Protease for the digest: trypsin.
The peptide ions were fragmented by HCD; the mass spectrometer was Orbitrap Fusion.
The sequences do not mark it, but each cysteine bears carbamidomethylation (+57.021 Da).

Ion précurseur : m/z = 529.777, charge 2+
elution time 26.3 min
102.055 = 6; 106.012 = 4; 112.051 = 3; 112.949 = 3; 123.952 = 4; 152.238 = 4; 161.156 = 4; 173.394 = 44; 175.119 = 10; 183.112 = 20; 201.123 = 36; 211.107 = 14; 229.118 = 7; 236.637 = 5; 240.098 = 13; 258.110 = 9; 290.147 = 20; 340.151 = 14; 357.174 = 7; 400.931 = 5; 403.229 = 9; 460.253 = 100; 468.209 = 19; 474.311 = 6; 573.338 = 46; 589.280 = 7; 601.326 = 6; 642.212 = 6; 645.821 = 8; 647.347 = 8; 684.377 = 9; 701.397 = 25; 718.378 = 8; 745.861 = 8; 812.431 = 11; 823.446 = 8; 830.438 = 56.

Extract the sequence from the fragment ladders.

Precursor (2+) at m/z 529.777: neutral mass 1057.539 Da.

Series: y; read from: C-terminus; start: water plus a proton (19.018):
y1 175.119: +156.101 = R
y2 290.147: +115.028 = D
y3 403.229: +113.082 = L/I
y4 460.253: +57.024 = G
y5 573.338: +113.085 = L/I
y6 701.397: +128.059 = Q
y7 830.438: +129.041 = E
Interval from the last y ion to the full peptide (MH+): 228.11 = a gap that could be D + L/I, or E + V, or M + P

The steps fix <gap 228.11>EQLGLDR, where a mass stands for residues that they leave open. Any L could be I.

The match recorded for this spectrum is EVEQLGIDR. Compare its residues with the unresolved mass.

228.11 = EV (calculated 228.111)
The whole peptide comes to 1057.540 Da, against 1057.539 measured.

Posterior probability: 0.99
Peak annotations:
ion	m/z
a1	102.055
y1	175.119
a2	201.123
b2-H2O	211.107
b2	229.118
int EQ-H2O	240.098
int EQ	258.110
y2	290.147
b3-H2O	340.151
y3	403.229
y4	460.253
b4-H2O	468.209
y5	573.338
y6	701.397
y7-H2O	812.431
y7	830.438